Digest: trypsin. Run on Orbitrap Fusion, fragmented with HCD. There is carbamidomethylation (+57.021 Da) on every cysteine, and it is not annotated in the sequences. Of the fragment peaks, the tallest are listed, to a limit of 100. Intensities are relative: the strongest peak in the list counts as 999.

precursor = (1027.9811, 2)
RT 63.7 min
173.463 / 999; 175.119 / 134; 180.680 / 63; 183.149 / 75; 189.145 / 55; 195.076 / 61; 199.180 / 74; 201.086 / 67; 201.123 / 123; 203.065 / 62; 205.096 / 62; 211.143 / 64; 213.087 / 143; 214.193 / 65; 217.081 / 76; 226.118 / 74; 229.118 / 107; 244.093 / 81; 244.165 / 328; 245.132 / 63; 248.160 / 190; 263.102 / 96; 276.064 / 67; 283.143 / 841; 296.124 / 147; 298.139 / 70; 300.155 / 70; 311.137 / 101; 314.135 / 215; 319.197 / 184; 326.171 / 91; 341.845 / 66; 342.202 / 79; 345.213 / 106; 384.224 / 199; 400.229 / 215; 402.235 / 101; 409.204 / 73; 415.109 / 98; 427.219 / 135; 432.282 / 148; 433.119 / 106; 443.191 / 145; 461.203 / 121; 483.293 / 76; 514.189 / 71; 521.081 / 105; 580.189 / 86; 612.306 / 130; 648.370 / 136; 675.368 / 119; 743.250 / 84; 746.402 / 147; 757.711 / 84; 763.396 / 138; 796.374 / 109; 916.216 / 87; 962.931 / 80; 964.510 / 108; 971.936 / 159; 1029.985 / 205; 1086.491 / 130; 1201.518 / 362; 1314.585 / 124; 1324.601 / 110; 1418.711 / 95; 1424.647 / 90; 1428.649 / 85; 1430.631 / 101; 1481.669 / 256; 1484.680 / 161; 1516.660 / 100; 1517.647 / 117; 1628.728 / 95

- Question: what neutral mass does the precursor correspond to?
  Applying (m/z − 1.00728) × 2 yields 2053.948 Da.

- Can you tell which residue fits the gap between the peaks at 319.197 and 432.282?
  Observed 113.085, residue mass 113.084, matched to leucine or isoleucine (L/I).

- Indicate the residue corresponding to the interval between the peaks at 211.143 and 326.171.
  Difference 115.028, in line with aspartate (D) (residue mass 115.027).

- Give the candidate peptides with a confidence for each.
  IPDTFGTDDEAFANELATK
Probability correct: 99%
Alternative assignments: n/a

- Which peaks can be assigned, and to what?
  248.160 y(2) | 319.197 y(3) | 432.282 y(4) | 675.368 y(6) | 746.402 y(7) | 964.510 y(9) | 1424.647 y(13) | 1481.669 y(14) | 1628.728 y(15) | 211.143 b(2) | 326.171 b(3) | 427.219 b(4) | 962.931 y(18)-NH3²⁺ | 409.204 b(4)-H2O | 183.149 a(2)